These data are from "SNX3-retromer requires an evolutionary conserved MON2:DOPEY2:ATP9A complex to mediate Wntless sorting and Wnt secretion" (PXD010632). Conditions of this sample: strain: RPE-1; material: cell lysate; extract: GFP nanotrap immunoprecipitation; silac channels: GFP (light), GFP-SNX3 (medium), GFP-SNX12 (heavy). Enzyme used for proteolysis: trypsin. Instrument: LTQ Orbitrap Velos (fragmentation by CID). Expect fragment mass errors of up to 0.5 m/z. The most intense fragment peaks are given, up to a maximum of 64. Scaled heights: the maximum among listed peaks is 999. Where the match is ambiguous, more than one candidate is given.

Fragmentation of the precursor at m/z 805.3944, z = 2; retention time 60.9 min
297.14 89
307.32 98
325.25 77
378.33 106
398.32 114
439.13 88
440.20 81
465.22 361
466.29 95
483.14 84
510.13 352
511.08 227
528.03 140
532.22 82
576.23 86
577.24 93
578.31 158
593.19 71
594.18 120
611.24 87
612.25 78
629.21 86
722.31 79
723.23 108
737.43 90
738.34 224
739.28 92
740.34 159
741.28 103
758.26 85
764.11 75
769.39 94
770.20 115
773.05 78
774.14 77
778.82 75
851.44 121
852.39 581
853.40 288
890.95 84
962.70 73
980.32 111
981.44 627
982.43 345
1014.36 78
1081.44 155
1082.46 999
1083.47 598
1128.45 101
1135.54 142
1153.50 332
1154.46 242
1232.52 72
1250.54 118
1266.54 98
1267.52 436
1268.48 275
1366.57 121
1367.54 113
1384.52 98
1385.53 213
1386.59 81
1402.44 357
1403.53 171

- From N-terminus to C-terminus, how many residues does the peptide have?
  The peptide has 15 residues.

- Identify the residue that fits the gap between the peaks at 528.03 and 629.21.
  That is a gap of 101.18, so it matches threonine (T) (residue mass 101.05).

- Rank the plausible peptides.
  * ENVNATENC[Carbamidomethyl]ISAVGK[Label:2H(4)]	almost certain

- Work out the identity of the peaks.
  y4 at 378.33; y5 at 465.22; y6 at 578.31; y7 at 738.34; y8 at 852.39; y9 at 981.44; y10 at 1082.46; y11 at 1153.50; y11^2 at 577.24; y12 at 1267.52; y13 at 1366.57; b5 at 528.03; b6 at 629.21; b7 at 758.26; b11 at 1232.52; b13 at 1402.44; y11-H2O at 1135.54; y12-NH3 at 1250.54; b3-H2O at 325.25; b4-H2O at 439.13; b5-H2O at 510.13; b6-H2O at 611.24; b7-H2O at 740.34; b9-H2O at 1014.36; b10-NH3 at 1128.45; b13-H2O at 1384.52; b13-NH3 at 1385.53; y5 iso1 at 466.29; y7 iso1 at 739.28; y8 iso1 at 853.40; y9 iso1 at 982.43; y10 iso1 at 1083.47; y11 iso1 at 1154.46; y12 iso1 at 1268.48; y13 iso1 at 1367.54; b13-NH3 iso1 at 1386.59; b13 iso1 at 1403.53

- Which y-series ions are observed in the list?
  y4, y5, y6, y7, y8, y9, y10, y11, y12 and y13.

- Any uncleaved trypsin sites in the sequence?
  Zero missed sites.